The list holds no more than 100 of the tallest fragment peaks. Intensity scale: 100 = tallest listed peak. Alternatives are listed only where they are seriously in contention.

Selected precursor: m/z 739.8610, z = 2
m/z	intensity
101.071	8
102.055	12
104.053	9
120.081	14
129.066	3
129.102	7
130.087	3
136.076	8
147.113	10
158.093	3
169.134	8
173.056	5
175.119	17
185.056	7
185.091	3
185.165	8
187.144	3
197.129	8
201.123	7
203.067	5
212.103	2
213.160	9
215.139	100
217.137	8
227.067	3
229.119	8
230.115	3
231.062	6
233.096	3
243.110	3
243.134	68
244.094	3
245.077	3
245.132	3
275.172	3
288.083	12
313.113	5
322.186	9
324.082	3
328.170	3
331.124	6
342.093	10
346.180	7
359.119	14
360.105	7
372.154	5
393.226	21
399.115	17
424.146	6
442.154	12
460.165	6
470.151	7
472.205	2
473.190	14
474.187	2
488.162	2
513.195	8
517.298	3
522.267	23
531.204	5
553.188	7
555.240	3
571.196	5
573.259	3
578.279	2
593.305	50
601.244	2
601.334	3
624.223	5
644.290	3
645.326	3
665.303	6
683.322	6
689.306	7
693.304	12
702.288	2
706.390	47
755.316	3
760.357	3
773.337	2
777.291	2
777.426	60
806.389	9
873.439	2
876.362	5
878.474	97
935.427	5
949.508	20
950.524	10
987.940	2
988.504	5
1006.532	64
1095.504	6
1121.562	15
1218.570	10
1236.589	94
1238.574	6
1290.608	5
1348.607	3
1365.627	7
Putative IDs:
1. LEN[+0.9840]DGATALAEAFR (0.99)
PTMs: deamidation on N3 | Calculated monoisotopic mass: 1477.7049 Da | Precursor error: +1.7 ppm | Explained intensity: 72% | From protein: Ran GTPase-activating protein 1 (RANGAP1, P46060)
Fragment matches: [(215.139, "a(2)"), (878.474, "y(8)"), (1236.589, "y(12)"), (243.134, "b(2)"), (1006.532, "y(10)"), (777.426, "y(7)"), (593.305, "y(5)"), (706.390, "y(6)"), (522.267, "y(4)"), (393.226, "y(3)"), (949.508, "y(9)"), (175.119, "y(1)"), (1121.562, "y(11)"), (473.190, "b(4)"), (359.119, "N[+0.9840]DGA internal"), (120.081, "imm(F)"), (288.083, "N[+0.9840]DG internal"), (102.055, "imm(E)"), (1218.570, "y(12)-H2O"), (342.093, "EN[+0.9840]D-H2O internal"), (322.186, "y(2)"), (101.071, "GA-CO internal"), (1365.627, "y(13)"), (360.105, "EN[+0.9840]D internal"), (683.322, "y(13)^2"), (231.062, "N[+0.9840]D internal"), (173.056, "DG internal"), (203.067, "N[+0.9840]D-CO internal"), (244.094, "DGA internal"), (227.067, "EN[+0.9840]-H2O internal"), (755.316, "b(8)-H2O"), (230.115, "GAT internal"), (129.066, "GA internal"), (1348.607, "y(13)-NH3"), (158.093, "y(1)-NH3"), (245.077, "EN[+0.9840] internal"), (702.288, "b(7)"), (773.337, "b(8)"), (601.244, "b(6)"), (212.103, "GAT-H2O internal")]

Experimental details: The sample is from Homo sapiens. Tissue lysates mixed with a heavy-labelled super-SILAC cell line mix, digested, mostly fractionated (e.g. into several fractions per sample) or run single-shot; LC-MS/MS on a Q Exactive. Proteolysis was carried out with trypsin. The spectra were recorded with HCD fragmentation.